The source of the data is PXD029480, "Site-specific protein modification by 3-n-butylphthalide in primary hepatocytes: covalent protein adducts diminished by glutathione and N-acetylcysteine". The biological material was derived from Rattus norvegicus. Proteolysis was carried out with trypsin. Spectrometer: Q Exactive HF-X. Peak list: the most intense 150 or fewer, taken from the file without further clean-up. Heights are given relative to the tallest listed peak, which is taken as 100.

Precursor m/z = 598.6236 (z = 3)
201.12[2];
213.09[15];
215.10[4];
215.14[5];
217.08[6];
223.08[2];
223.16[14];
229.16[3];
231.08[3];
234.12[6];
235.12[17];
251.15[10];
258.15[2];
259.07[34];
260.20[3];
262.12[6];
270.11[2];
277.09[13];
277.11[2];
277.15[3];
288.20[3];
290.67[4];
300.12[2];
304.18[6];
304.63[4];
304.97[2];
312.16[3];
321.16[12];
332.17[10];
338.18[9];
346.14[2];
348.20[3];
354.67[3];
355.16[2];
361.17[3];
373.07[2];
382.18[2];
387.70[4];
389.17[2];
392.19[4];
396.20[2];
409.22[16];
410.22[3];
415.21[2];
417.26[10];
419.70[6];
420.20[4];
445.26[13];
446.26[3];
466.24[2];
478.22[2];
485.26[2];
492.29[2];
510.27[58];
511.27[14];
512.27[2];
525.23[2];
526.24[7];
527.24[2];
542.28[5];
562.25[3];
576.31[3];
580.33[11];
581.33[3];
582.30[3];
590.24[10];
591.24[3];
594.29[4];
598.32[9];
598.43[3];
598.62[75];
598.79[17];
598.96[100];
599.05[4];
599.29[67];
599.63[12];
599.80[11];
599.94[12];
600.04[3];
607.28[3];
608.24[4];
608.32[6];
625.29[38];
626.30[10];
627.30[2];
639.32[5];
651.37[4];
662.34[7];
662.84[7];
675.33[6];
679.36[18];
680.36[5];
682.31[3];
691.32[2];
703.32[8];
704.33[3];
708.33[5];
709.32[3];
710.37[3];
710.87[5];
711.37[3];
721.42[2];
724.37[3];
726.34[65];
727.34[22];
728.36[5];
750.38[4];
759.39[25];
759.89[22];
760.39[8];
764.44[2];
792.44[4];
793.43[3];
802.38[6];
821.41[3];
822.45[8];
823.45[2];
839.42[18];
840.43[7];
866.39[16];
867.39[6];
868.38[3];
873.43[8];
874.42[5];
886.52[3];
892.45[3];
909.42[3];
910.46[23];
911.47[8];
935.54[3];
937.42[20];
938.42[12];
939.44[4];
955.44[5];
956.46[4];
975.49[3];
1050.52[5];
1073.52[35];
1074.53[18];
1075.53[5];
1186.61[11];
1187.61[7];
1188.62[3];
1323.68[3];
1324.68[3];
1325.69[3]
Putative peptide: EM[Oxidation]PPHIYAITDTAYR
Reliability: confident, 99%
Modified residues: oxidation on M2
Molecular formula: C80H120N20O25S
Monoisotopic mass: 1792.8454 Da
Mass error: +2.0 ppm
Matched intensity: 73%
Taxon: Rattus norvegicus
Order taken from the database: E1-M2, Y14-R15
Peak annotations: {"215.14": "int. IT", "217.08": "int. TD", "235.12": "int. PH", "251.15": "int. HI", "259.07": "b(2)-H2O", "277.09": "b(2)", "304.63": "b(5) 2+", "321.16": "y(2)-NH3", "332.17": "int. PPH", "338.18": "y(2)", "346.14": "a(3)", "348.20": "int. PHI", "354.67": "y(6)-H2O 2+", "355.16": "y(6)-NH3 2+", "361.17": "b(6) 2+", "392.19": "y(3)-NH3", "409.22": "y(3)", "410.22": "y(3) isotope", "478.22": "b(8) 2+", "510.27": "y(4)", "511.27": "y(4) isotope", "512.27": "y(4) 2nd isotope", "582.30": "int. PHIYA", "590.24": "b(5)-H2O", "591.24": "b(5)-H2O isotope", "598.62": "prec 3+", "598.96": "prec 3+ isotope", "599.29": "prec 3+ 2nd isotope", "599.63": "prec 3+ 3rd isotope", "607.28": "y(5)-H2O", "608.24": "b(5)", "608.32": "int. PPHIY", "625.29": "y(5)", "662.34": "y(11) 2+", "662.84": "y(11) 2+ isotope", "679.36": "int. PPHIYA", "680.36": "int. PPHIYA isotope", "703.32": "b(6)-H2O", "708.33": "y(6)-H2O", "709.32": "y(6)-NH3", "710.87": "y(12) 2+", "711.37": "y(12) 2+ isotope", "726.34": "y(6)", "727.34": "y(6) isotope", "750.38": "y(13)-H2O 2+", "759.39": "y(13) 2+", "759.89": "y(13) 2+ isotope", "760.39": "y(13) 2+ 2nd isotope", "821.41": "y(7)-H2O", "839.42": "y(7)", "840.43": "y(7) isotope", "866.39": "b(7)-H2O", "867.39": "b(7)-H2O isotope", "892.45": "y(8)-H2O", "910.46": "y(8)", "911.47": "y(8) isotope", "937.42": "b(8)-H2O", "938.42": "b(8)-H2O isotope", "955.44": "b(8)", "1050.52": "b(9)-H2O", "1073.52": "y(9)", "1074.53": "y(9) isotope", "1075.53": "y(9) 2nd isotope", "1186.61": "y(10)", "1187.61": "y(10) isotope", "1188.62": "y(10) 2nd isotope", "1323.68": "y(11)", "1324.68": "y(11) isotope", "1325.69": "y(11) 2nd isotope"}